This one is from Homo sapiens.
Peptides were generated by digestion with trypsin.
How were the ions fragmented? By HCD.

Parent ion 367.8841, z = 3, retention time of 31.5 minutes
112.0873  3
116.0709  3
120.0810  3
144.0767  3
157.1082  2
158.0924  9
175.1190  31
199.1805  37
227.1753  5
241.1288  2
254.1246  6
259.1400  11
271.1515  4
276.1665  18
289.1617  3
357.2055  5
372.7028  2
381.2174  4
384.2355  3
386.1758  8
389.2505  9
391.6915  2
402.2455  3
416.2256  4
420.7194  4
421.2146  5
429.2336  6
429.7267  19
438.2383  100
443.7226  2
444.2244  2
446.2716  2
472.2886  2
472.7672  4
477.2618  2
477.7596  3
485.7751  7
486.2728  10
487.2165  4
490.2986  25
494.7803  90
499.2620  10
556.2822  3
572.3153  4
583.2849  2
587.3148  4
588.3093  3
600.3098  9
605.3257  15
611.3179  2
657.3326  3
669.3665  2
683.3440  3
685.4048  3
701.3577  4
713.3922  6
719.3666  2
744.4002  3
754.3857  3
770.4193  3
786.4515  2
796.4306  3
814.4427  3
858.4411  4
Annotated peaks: y1 +R (175.1190); y2 +T (276.1665); y3 +I (389.2505); y4 +T (490.2986); y5 +D (605.3257); y6^2 +R (381.2174); y7^2 +N (438.2383); y8^2 +L (494.7803); b2 +LL (227.1753); b6 (713.3922); y1-18 (157.1082); y1-17 (158.0924); y2-17 (259.1400); y4-18 (472.2886); y5-18 (587.3148); y6-17 (744.4002); y6-17^2 (372.7028); y7-17 (858.4411); y7-18^2 (429.2336); y7-17^2 (429.7267); y8-18^2 (485.7751); a2 (199.1805); internal-NR (271.1515); internal-LNR (384.2355); internal-NRD (386.1758); internal-LNRD (499.2620); immonium R-17 (112.0873)
Likeliest peptide: LLNRDTITR, probability 99%
Mods: none; Intensity explained: 78%; Bonds covered: 8 of 8; Protein match: Carbonic anhydrase-related protein 11 (CA11, O75493); Location: 201-209; Neutral mass: 1100.630 Da; Residues whose order the peaks leave open: none